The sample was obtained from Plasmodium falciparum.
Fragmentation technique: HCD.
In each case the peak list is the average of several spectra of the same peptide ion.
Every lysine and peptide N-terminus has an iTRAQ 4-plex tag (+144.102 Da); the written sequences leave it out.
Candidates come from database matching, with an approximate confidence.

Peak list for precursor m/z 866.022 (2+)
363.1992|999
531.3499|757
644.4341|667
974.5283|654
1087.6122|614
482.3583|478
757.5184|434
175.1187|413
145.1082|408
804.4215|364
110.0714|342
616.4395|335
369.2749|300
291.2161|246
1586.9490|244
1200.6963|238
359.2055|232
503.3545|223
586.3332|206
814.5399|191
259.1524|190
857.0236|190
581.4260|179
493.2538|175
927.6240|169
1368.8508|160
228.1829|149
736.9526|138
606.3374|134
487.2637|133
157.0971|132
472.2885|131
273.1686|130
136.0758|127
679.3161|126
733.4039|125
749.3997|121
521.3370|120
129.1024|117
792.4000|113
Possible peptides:
#1 NKIIGLGGVLDTSR | very strong
Chemical formula: C70[13C]6H135N21[15N]2O22; Theoretical neutral mass: 1730.0294 Da; Explained intensity: 67%; Order not fixed by the main ion series: V9-D11, T12-S13
Explained peaks:
363.1992|999 y3
531.3499|757 b2
644.4341|667 b3
974.5283|654 y10
1087.6122|614 y11
482.3583|478 ?
757.5184|434 b4
175.1187|413 y1
145.1082|408 tag ion
804.4215|364 y8
110.0714|342 ?
616.4395|335 a3
369.2749|300 ?
291.2161|246 ?
1586.9490|244 ?
1200.6963|238 y12
359.2055|232 ?
503.3545|223 a2
586.3332|206 ?
814.5399|191 b5
259.1524|190 b1
857.0236|190 p-H2O++
581.4260|179 ?
493.2538|175 ?
927.6240|169 b6
1368.8508|160 b11
228.1829|149 ?
736.9526|138 y13++
606.3374|134 ?
487.2637|133 ?
157.0971|132 int(GV)
472.2885|131 ?
273.1686|130 ?
136.0758|127 ?
679.3161|126 ?
733.4039|125 ?
749.3997|121 ?
521.3370|120 b8++
129.1024|117 int(GV-CO)
792.4000|113 ?